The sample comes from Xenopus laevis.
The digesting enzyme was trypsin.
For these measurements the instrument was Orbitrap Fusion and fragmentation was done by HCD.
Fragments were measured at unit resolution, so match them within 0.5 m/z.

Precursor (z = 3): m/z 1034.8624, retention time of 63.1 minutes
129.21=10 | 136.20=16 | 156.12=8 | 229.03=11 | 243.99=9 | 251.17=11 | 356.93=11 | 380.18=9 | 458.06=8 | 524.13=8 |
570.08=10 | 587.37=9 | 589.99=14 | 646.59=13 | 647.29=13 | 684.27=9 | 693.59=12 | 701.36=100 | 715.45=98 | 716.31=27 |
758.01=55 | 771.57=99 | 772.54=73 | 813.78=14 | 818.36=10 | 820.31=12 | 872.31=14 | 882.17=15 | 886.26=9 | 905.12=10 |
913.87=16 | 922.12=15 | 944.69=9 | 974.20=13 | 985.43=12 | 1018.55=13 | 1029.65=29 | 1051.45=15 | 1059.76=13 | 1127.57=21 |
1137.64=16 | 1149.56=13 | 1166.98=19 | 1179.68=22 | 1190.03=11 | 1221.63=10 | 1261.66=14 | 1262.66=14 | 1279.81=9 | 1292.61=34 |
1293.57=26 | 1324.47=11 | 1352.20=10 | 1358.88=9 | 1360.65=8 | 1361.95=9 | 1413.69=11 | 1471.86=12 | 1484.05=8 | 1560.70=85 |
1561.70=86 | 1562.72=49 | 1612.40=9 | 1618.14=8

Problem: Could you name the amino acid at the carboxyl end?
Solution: R (arginine).

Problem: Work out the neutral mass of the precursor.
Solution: It comes to 3101.565 Da, via (m/z − 1.00728) × 3.

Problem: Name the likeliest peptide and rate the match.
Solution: HLRAQEIAMQNHLPCVYLVDSGGANLPR (0.99)

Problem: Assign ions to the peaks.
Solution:
570.08 y5
684.27 y7
771.57 y8
886.26 y9
985.43 y10
1261.66 y12
1360.65 y13
1560.70 y15
251.17 b2
589.99 b10^2
1292.61 b11
715.45 b12^2
872.31 b15^2
1059.76 b18^2
1166.98 b20^2
944.69 b26^3
136.20 imm Y
1293.57 b11 isotope
1561.70 y15 isotope

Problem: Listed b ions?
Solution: b2, b10, b11, b12, b15, b18, b20 and b26.

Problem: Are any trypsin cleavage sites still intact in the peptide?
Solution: Yes: after R3 (1 in all).

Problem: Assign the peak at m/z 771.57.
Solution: m/z 771.57 is labelled y8, which refers to the last 8 residues (SGGANLPR), charge 1+.